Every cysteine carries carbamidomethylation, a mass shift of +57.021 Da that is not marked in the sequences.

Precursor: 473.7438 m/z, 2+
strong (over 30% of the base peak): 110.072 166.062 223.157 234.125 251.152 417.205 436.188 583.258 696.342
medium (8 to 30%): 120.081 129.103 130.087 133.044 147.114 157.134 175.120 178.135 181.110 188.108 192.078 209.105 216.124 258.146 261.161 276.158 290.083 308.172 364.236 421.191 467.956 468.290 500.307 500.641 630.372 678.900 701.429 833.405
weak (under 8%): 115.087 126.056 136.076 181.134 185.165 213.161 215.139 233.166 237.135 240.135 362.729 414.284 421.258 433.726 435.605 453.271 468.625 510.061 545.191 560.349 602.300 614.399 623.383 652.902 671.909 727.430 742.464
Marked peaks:
m/z 147.114: y1
m/z 276.158: y2
m/z 436.188: y3
m/z 583.258: y4
m/z 696.342: y5
m/z 833.405: y6
m/z 417.205: y6++
m/z 251.152: b2
m/z 364.236: b3
m/z 129.103: y1-H2O
m/z 130.087: y1-NH3
m/z 258.146: y2-H2O
m/z 223.157: a2
m/z 233.166: int(LF-CO)
m/z 261.161: int(LF)
m/z 290.083: int(CE)
m/z 421.191: int(LFC)
m/z 110.072: H immonium
m/z 120.081: F immonium
m/z 133.044: C(cam) immonium
Best hit: LHLFCEK, almost certain
Mods: only the fixed ones; Monoisotopic mass: 945.4742 Da; Error: -1.2 ppm; Share of listed intensity explained: 58%; Backbone bonds with an ion: 6 of 6; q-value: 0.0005; Protein match: E3 ubiquitin-protein ligase TRIM21 (TRIM21, P19474); Position in protein: 99-105; Measured neutral mass: 945.473 Da

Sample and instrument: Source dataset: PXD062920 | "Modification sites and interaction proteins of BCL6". The sample derives from Homo sapiens. Sample details: material: BCL6 immunocomplex gel band; extract: BCL6 immunoprecipitation, in-gel trypsin digest; treatment: bait: BCL6. The digestion used trypsin. MS2 spectra: HCD, acquired on Orbitrap Fusion Lumos.